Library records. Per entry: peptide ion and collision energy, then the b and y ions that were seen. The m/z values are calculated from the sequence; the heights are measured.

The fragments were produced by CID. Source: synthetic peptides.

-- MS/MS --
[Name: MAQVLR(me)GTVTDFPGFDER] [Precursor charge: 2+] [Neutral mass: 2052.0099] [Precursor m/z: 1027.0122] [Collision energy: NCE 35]
mass/charge  int  Annotation
304.162  7.00  y2
623.278  4.00  y5
713.413  2.00  b6
720.331  5.00  y6
861.944  1.00  y15(2+)
867.400  85.01  y7
925.973  1.00  y16(2+)
970.550  2.00  b9
982.427  4.00  y8
1071.598  1.00  b10
1083.474  2.00  y9
1182.543  1.00  y10
1186.625  100.00  b11
1283.590  1.00  y11
1333.693  8.00  b12
1340.612  9.00  y12
1634.836  1.00  b15
1749.863  29.00  b16
1878.906  3.00  b17

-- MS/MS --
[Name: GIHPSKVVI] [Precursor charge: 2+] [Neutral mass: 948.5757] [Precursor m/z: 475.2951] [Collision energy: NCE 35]
mass/charge  int  Annotation
171.113  4.00  b2
203.116  2.00  b4(2+)
229.670  2.00  y4(2+)
231.170  11.00  y2
308.172  56.01  b3
310.679  7.00  b6(2+)
321.713  2.00  y6(2+)
330.239  4.00  y3
360.214  14.00  b7(2+)
390.242  100.00  y7(2+)
405.224  2.00  b4
409.748  100.00  b8(2+)
446.784  2.00  y8(2+)
458.334  33.01  y4
492.257  1.00  b5
545.366  3.00  y5
620.352  10.00  b6
642.419  85.01  y6
719.420  14.00  b7
779.477  2.00  y7
818.488  15.00  b8

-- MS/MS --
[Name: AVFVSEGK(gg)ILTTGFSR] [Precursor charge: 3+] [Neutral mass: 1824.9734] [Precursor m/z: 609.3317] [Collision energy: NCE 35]
mass/charge  int  Annotation
262.151  2.00  y2
284.148  2.00  y5(2+)
318.181  11.00  b3
334.672  4.00  y6(2+)
391.214  3.00  y7(2+)
409.219  8.00  y3
417.250  12.00  b4
447.756  5.00  y8(2+)
466.241  37.99  y4
466.745  8.00  b8(2+)
504.282  5.00  b5
523.287  6.00  b9(2+)
567.289  26.00  y5
568.825  8.00  y9(2+)
579.830  18.01  b10(2+)
597.336  100.00  y10(2+)
630.353  8.00  b11(2+)
633.324  7.00  b6
661.857  7.00  y11(2+)
668.336  42.99  y6
680.877  6.00  b12(2+)
690.346  2.00  b7
705.373  32.01  y12(2+)
709.388  5.00  b13(2+)
754.907  24.00  y13(2+)
781.420  10.00  y7
782.922  4.00  b14(2+)
826.438  2.00  b15(2+)
828.441  68.99  y14(2+)
894.504  2.00  y8
932.484  5.00  b8
1045.568  8.00  b9
1158.652  3.00  b10

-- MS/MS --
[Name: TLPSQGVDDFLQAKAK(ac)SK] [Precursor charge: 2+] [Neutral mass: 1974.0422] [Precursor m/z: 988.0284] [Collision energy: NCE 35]
mass/charge  int  Annotation
404.250  1.00  y3
475.287  3.00  y4
584.304  3.00  b6
603.382  3.00  y5
674.420  4.00  y6
683.372  2.00  b7
724.891  1.00  y13(2+)
750.888  1.00  b14(2+)
788.920  2.00  y14(2+)
798.399  2.00  b8
802.478  4.00  y7
832.436  1.00  y15(2+)
880.963  100.00  y16(2+)
913.426  3.00  b9
914.976  2.00  b17(2+)
915.562  4.00  y8
937.505  3.00  y17(2+)
1062.631  10.00  y9
1177.658  10.00  y10
1292.684  7.00  y11
1301.637  1.00  b12
1372.674  2.00  b13
1391.753  2.00  y12
1448.774  6.00  y13
1663.865  1.00  y15
1760.918  1.00  y16
1828.944  1.00  b17

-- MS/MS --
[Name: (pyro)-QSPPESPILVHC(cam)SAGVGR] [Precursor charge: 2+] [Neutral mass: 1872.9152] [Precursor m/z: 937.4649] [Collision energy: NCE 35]
mass/charge  int  Annotation
296.124  3.00  b3
388.230  5.00  y4
393.177  8.00  b4
459.267  4.00  y5
471.732  1.00  y9(2+)
522.219  3.00  b5
528.274  4.00  y10(2+)
546.299  9.00  y6
609.251  10.00  b6
633.343  13.00  y12(2+)
676.859  22.00  y13(2+)
706.330  34.01  y7
708.335  1.00  b13(2+)
741.380  2.00  y14(2+)
772.364  1.00  b15(2+)
789.906  9.00  y15(2+)
819.388  12.00  b8
821.898  1.00  b16(2+)
838.433  89.99  y16(2+)
843.389  100.00  y8
850.409  1.00  b17(2+)
942.457  21.00  y9
1031.541  4.00  b10
1055.542  37.99  y10
1168.600  15.00  b11
1265.678  46.00  y12
1328.630  5.00  b12
1352.710  12.00  y13
1415.662  4.00  b13
1481.753  2.00  y14
1486.699  4.00  b14
1543.721  1.00  b15
1578.806  3.00  y15
1642.789  4.00  b16
1699.811  3.00  b17

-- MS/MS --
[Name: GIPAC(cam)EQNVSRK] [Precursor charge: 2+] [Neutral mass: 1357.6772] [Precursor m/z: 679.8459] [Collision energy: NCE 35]
mass/charge  int  Annotation
510.748  2.00  y8(2+)
594.793  100.00  y10(2+)
603.357  1.00  y5
731.416  2.00  y6
1020.489  2.00  y8
1188.579  3.00  y10

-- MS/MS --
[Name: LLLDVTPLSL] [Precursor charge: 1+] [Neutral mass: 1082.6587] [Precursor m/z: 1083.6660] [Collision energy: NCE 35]
mass/charge  int  Annotation
340.259  3.12  b3
429.271  44.80  y4
455.286  2.08  b4
530.318  36.45  y5
554.355  6.25  b5
629.387  5.21  y6
655.403  55.22  b6
744.414  3.12  y7
752.455  36.45  b7
857.498  13.54  y8
865.539  52.10  b8
952.571  100.00  b9
970.582  15.62  y9

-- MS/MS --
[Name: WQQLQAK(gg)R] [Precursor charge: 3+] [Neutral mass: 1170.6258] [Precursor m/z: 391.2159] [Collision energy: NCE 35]
mass/charge  int  Annotation
175.119  6.00  y1
209.132  3.00  y2(2+)
244.651  11.00  y3(2+)
308.680  9.00  y4(2+)
315.145  12.00  b2
365.222  8.00  y5(2+)
417.257  32.01  y2
429.251  8.00  y6(2+)
443.204  21.00  b3
488.294  100.00  y3
493.281  13.00  y7(2+)
499.264  2.00  b7(2+)
556.288  32.01  b4
616.353  11.00  y4
684.346  6.00  b5

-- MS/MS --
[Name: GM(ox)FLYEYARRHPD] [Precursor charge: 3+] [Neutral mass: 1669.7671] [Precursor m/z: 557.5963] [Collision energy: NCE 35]
mass/charge  int  Annotation
205.064  4.00  b2
231.098  1.00  y2
352.133  4.00  b3
457.733  2.00  y7(2+)
465.217  2.00  b4
522.255  3.00  y8(2+)
603.786  21.00  y9(2+)
660.328  23.00  y10(2+)
720.846  6.00  b11(2+)
733.862  100.00  y11(2+)

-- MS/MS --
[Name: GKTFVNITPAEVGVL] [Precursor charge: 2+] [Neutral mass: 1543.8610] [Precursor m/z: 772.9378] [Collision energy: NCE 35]
mass/charge  int  Annotation
231.170  1.00  y2
288.192  2.00  y3
380.721  1.00  b7(2+)
387.260  5.00  y4
431.245  1.00  b8(2+)
479.771  3.00  b9(2+)
515.290  4.00  b10(2+)
516.303  4.00  y5
533.308  11.00  b5
579.811  3.00  b11(2+)
587.340  3.00  y6
629.346  8.00  b12(2+)
647.351  6.00  b6
657.856  26.00  b13(2+)
684.393  52.00  y7
707.390  100.00  b14(2+)
744.427  28.00  y14(2+)
760.435  31.01  b7
785.440  32.01  y8
861.483  50.00  b8
898.524  4.00  y9
958.536  3.00  b9
1012.567  12.00  y10
1029.573  9.00  b10
1111.636  3.00  y11
1158.615  17.00  b11
1257.684  17.00  b12
1258.704  11.00  y12
1314.705  10.00  b13

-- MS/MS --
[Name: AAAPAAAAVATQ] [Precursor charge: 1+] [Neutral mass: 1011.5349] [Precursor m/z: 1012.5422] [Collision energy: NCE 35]
mass/charge  int  Annotation
311.171  3.00  b4
382.208  5.00  b5
453.246  8.00  b6
489.267  2.00  y5
524.283  14.00  b7
560.304  3.00  y6
595.320  26.00  b8
631.341  2.00  y7
694.388  100.00  b9
765.425  77.00  b10
799.431  27.00  y9
866.473  56.98  b11
870.468  12.00  y10

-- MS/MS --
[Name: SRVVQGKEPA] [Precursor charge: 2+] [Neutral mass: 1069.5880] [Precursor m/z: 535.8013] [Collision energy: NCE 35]
mass/charge  int  Annotation
187.108  60.01  y2
315.166  1.00  y6(2+)
316.150  3.00  y3
378.230  3.00  b7(2+)
414.235  1.00  y8(2+)
442.277  4.00  b4
442.751  30.00  b8(2+)
444.245  1.00  y4
491.277  17.00  b9(2+)
501.267  7.00  y5
570.336  9.00  b5
627.357  2.00  b6
728.394  1.00  y7
755.452  46.00  b7
827.462  3.00  y8
884.495  100.00  b8

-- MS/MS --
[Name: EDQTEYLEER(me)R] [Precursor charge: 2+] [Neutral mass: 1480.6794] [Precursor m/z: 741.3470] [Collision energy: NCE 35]
mass/charge  int  Annotation
345.236  8.00  y2
358.706  1.00  y5(2+)
373.135  2.00  b3
474.183  10.00  b4
504.759  4.00  y7(2+)
555.283  5.00  y8(2+)
603.321  5.00  y4
619.312  100.00  y9(2+)
654.291  2.00  b10(2+)
676.826  37.99  y10(2+)
716.405  4.00  y5
766.289  2.00  b6
879.373  7.00  b7
1008.416  4.00  b8
1137.458  2.00  b9
1307.575  8.00  b10